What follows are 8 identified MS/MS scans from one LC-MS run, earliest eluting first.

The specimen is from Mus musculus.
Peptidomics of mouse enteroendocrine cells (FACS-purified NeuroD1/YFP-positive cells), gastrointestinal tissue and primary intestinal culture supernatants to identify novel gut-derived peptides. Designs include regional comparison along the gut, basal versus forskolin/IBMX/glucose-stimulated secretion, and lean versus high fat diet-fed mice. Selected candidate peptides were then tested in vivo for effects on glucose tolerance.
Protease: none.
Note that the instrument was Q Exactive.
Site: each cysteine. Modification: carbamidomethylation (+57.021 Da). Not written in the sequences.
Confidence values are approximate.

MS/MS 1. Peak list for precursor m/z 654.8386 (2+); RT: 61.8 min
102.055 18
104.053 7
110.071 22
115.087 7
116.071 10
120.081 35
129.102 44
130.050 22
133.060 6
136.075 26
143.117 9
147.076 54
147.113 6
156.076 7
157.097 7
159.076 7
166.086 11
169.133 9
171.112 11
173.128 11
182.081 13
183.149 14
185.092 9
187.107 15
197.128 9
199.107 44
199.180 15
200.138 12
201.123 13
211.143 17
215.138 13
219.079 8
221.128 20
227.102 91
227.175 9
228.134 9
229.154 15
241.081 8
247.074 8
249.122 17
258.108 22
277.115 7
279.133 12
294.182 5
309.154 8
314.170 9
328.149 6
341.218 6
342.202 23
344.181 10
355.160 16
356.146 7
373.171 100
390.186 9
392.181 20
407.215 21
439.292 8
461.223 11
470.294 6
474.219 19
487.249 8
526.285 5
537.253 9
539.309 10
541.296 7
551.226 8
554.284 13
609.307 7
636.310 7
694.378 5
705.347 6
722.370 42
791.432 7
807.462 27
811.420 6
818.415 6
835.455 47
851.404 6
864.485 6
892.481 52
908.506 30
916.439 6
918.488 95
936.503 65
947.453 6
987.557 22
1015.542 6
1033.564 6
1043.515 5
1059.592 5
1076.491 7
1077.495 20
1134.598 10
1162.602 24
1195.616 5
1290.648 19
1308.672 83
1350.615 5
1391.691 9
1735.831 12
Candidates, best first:
* [+42.0106]-AHRFPALTPEQ | 0.99
Mods: acetylation on the N-terminus
Error: +0.3 ppm
Fragment annotation: {"y3": 373.171, "b8-H2O": 918.488, "parent": 1308.672, "b8": 936.503, "y1": 147.076, "b7": 835.455, "b6": 722.370, "imm(F)": 120.081, "a8": 908.506, "a7": 807.462, "b10": 1162.602, "y1-NH3": 130.050, "imm(H)": 110.071, "y2-H2O": 258.108, "b3": 407.215, "y4": 474.219, "imm(E)": 102.055, "y3-H2O": 355.160, "b4": 554.284, "a10": 1134.598, "b4-NH3": 537.253, "b3-NH3": 390.186, "y3-NH3": 356.146, "internal TPE": 328.149, "b6-NH3": 705.347, "b9-H2O": 1015.542, "b9": 1033.564, "a4": 526.285, "y10": 1195.616, "a6": 694.378}

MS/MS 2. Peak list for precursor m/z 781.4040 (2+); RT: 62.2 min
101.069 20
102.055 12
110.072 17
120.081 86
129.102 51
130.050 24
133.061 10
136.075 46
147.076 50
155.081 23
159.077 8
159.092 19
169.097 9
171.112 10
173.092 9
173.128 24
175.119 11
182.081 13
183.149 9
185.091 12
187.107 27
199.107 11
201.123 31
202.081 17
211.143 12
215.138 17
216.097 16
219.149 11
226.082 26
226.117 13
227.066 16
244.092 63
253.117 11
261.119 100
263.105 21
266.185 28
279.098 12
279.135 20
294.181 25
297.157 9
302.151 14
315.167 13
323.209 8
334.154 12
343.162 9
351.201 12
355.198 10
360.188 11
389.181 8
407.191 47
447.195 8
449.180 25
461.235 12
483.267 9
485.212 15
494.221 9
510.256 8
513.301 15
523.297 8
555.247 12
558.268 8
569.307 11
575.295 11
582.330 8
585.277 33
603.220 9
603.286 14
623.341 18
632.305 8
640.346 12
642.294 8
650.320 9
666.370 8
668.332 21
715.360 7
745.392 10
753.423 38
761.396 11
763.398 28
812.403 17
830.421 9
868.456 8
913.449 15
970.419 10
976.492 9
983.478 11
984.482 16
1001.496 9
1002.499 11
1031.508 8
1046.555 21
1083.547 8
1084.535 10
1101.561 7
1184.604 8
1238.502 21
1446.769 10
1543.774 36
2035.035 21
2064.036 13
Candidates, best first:
* GGFGGAGVGGITAVTVNQ | 0.90
Mods: none
Error: +2.4 ppm
Fragment annotation: {"y2": 261.119, "imm(F)": 120.081, "y2-NH3": 244.092, "y1": 147.076, "b8-H2O": 585.277, "y1-NH3": 130.050, "b11-H2O": 812.403, "b13-H2O": 984.482, "b12-H2O": 913.449, "b8": 603.286, "internal TVN": 315.167, "y4": 461.235, "y3": 360.188, "b13": 1002.499, "a8": 575.295, "y3-NH3": 343.162, "b11": 830.421, "internal TVN-H2O": 297.157, "b15-H2O": 1184.604, "b14-H2O": 1083.547, "b9-H2O": 642.294, "b6": 447.195, "y7-NH3": 715.360, "b14": 1101.561}

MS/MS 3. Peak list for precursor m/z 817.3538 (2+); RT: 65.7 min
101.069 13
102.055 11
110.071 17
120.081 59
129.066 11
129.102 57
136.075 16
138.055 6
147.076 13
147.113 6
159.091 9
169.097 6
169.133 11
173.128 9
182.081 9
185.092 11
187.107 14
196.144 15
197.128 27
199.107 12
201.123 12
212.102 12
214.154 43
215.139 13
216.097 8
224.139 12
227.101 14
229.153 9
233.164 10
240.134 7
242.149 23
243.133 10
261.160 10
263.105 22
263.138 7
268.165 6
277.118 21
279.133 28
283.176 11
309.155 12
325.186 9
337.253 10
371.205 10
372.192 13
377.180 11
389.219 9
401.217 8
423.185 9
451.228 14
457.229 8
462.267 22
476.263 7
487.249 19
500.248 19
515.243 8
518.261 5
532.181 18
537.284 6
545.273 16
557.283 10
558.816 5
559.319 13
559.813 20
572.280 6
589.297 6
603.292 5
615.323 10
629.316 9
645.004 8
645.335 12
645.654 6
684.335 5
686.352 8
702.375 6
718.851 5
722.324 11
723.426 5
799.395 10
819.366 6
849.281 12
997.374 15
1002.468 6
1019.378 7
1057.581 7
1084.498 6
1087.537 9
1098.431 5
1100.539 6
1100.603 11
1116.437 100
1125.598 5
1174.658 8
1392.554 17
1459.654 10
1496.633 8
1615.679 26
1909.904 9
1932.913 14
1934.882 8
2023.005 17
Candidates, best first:
* QIFEPGLGMEHCDT | 0.90
Mods: only the fixed ones
Error: +1.1 ppm
Fragment annotation: {"y10": 1116.437, "imm(F)": 120.081, "a2": 214.154, "b2": 242.149, "b4-H2O": 500.248, "y4": 532.181, "y12": 1392.554, "imm(H)": 110.071, "b3-NH3": 372.192, "b2-H2O": 224.139, "y7": 849.281, "y1-H2O": 102.055, "b5": 615.323, "b3-H2O": 371.205, "internal PGLG": 325.186, "b3": 389.219, "b13-H2O": 1496.633, "y9": 1019.378, "b10-H2O": 1084.498, "internal PGL": 268.165, "y10-H2O": 1098.431, "b4": 518.261}

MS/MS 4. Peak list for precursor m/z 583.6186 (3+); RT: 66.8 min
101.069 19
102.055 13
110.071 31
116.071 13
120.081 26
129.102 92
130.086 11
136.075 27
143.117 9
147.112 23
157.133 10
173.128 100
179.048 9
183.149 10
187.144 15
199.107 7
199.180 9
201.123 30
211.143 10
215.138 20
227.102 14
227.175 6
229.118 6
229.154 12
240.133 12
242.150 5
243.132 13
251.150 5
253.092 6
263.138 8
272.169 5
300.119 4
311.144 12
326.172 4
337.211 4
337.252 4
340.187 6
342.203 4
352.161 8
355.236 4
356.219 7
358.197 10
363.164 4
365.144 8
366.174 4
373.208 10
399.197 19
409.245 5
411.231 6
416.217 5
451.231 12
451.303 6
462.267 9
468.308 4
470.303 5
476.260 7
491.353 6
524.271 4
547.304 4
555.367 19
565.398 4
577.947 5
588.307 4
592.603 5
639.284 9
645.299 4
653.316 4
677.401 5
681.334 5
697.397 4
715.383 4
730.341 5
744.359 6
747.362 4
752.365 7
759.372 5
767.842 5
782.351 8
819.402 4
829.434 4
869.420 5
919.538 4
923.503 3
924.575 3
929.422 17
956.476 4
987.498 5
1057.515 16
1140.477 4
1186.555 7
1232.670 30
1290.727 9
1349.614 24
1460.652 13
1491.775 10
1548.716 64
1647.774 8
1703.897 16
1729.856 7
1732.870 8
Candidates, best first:
* TVAQYEKFEEDYVK | 0.99
Mods: none
Error: +2.0 ppm
Fragment annotation: {"a2": 173.128, "y1-H2O": 129.102, "y12": 1548.716, "b2": 201.123, "imm(Y)": 136.075, "imm(F)": 120.081, "y10": 1349.614, "y1": 147.112, "imm(Q)": 101.069, "y7": 929.422, "y8": 1057.515, "y11-NH3": 1460.652, "imm(E)": 102.055, "y2-NH3": 229.154, "y1-NH3": 130.086, "y13": 1647.774, "y6": 782.351, "y9": 1186.555, "y3": 409.245, "parent-NH3+++": 577.947, "y11-H2O++": 730.341, "y4": 524.271, "y5": 653.316, "internal AQY": 363.164}

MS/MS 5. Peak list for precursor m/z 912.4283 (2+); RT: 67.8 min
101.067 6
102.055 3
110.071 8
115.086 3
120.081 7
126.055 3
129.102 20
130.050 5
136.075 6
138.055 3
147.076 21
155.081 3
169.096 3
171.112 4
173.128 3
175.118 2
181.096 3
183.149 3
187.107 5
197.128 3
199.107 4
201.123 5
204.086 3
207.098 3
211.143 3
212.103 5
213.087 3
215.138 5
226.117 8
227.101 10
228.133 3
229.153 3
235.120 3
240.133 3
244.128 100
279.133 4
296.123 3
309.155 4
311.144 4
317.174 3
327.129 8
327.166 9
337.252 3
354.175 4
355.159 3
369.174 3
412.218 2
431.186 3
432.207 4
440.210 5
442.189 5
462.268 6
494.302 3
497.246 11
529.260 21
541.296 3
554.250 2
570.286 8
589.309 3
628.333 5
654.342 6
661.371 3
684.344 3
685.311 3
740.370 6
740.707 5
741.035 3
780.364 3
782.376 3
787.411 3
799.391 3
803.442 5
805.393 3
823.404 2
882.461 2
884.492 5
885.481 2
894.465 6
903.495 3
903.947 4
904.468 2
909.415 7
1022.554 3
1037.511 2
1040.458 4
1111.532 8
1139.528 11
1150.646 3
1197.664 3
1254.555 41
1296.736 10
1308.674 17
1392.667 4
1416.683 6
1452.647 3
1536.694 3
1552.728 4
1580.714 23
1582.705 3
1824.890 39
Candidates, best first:
* RNPEPWEMVDPTQPQ | 0.90
Mods: none
Error: +6.1 ppm
Fragment annotation: {"y2": 244.128, "b10": 1254.555, "b13": 1580.714, "y1": 147.076, "b4": 497.246, "b9": 1139.528, "y2-NH3": 227.101, "internal PTQ": 327.166, "y5": 570.286, "y2-H2O": 226.117, "a9": 1111.532, "b7": 909.415, "y1-NH3": 130.050, "internal DPTQ": 442.189, "y3-H2O": 354.175, "internal PTQ-H2O": 309.155, "b8": 1040.458, "imm(E)": 102.055, "b12": 1452.647, "y3-NH3": 355.159, "y6": 685.311}

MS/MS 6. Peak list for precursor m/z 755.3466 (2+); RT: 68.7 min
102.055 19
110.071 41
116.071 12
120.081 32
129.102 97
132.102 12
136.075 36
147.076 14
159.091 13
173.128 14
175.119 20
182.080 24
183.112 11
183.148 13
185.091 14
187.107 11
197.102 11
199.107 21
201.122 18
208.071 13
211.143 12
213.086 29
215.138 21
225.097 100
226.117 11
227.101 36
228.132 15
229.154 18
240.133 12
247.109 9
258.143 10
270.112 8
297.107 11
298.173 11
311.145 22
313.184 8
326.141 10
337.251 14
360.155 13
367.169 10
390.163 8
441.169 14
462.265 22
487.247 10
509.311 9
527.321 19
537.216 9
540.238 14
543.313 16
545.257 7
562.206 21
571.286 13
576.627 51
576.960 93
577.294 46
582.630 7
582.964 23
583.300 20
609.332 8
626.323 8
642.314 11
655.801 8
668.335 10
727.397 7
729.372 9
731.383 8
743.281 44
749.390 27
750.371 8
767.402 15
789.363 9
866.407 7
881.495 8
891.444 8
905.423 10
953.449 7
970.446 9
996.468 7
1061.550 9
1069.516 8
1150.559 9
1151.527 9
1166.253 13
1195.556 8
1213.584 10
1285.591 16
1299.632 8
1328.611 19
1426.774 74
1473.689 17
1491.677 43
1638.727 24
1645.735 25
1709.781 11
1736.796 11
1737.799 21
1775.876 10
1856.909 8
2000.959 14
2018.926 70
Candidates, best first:
* SHTDVKVPDFSDY | 0.99
Mods: none
Error: +0.2 ppm
Fragment annotation: {"b2": 225.097, "y6": 743.281, "imm(H)": 110.071, "imm(Y)": 136.075, "imm(F)": 120.081, "b7-H2O": 749.390, "y1": 182.080, "b12": 1328.611, "y11": 1285.591, "b7": 767.402, "b5": 540.238, "b4": 441.169, "internal PDF": 360.155, "y2": 297.107, "a2": 197.102, "b3": 326.141, "b6": 668.335, "b11": 1213.584, "y8": 970.446, "b12-H2O++": 655.801, "y9": 1069.516, "b7-NH3": 750.371, "b11-H2O": 1195.556}

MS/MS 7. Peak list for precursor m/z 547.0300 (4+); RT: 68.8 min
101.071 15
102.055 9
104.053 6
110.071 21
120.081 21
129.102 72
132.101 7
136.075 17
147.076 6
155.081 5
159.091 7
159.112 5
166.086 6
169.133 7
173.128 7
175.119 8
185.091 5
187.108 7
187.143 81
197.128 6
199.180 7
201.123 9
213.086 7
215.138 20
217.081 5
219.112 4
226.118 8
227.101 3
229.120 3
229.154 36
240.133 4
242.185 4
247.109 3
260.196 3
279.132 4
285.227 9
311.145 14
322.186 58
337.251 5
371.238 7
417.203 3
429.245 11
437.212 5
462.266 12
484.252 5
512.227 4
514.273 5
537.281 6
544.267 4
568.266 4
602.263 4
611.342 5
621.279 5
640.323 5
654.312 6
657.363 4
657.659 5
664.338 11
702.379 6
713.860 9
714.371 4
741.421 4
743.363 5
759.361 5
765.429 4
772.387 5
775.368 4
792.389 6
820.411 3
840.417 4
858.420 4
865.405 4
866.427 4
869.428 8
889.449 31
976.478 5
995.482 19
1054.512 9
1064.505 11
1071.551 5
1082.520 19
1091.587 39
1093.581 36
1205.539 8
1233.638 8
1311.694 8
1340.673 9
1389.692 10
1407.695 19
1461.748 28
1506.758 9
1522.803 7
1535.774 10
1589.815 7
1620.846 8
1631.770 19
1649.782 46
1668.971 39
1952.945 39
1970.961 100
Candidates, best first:
* TISEEERKVHSPQQVDFR | 0.90
Mods: none
Error: -0.7 ppm
Fragment annotation: {"y16": 1970.961, "a2": 187.143, "y2": 322.186, "y16-H2O": 1952.945, "y7": 889.449, "imm(H)": 110.071, "imm(F)": 120.081, "b2": 215.138, "imm(Q)": 101.071, "y5": 664.338, "imm(E)": 102.055, "y14-NH3++": 869.428, "y1": 175.119, "b2-H2O": 197.128, "y6": 792.389, "y16+++": 657.659, "y3": 437.212, "y8": 976.478, "y3++": 219.112, "y6-NH3": 775.368, "b15-NH3++": 866.427}

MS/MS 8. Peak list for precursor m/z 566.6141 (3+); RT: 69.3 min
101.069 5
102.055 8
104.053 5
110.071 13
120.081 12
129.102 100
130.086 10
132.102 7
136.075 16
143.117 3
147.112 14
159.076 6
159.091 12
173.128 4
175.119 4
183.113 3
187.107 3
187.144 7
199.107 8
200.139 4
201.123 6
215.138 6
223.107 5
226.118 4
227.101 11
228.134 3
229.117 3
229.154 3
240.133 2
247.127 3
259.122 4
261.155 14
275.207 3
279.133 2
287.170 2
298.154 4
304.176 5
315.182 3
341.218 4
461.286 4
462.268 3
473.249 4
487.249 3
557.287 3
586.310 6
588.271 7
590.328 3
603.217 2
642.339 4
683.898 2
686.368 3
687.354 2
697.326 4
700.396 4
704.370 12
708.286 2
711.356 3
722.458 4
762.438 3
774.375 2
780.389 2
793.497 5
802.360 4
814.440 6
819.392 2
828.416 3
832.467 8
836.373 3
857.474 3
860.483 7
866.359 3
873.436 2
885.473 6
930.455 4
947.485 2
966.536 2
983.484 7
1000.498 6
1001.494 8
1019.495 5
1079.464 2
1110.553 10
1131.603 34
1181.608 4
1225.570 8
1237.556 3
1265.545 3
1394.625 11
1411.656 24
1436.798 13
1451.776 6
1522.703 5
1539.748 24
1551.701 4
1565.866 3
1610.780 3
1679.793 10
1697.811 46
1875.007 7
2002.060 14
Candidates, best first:
* SAKWDYDKNEWKK | 0.99
Mods: none
Error: -0.3 ppm
Fragment annotation: {"y1-H2O": 129.102, "parent": 1697.811, "y10": 1411.656, "y11": 1539.748, "imm(Y)": 136.075, "y1": 147.112, "imm(W)": 159.091, "y5": 704.370, "y10-NH3": 1394.625, "y1-NH3": 130.086, "y8": 1110.553, "y9": 1225.570, "y6": 832.467, "imm(E)": 102.055, "b5": 588.271, "b2": 159.076, "b12": 1551.701, "b4": 473.249, "y3": 461.286, "y7-NH3": 930.455, "y10-H2O++": 697.326, "y5-H2O": 686.368, "y2": 275.207, "b7": 866.359, "b10": 1237.556, "y12": 1610.780, "y4": 590.328, "b3": 287.170, "y7": 947.485}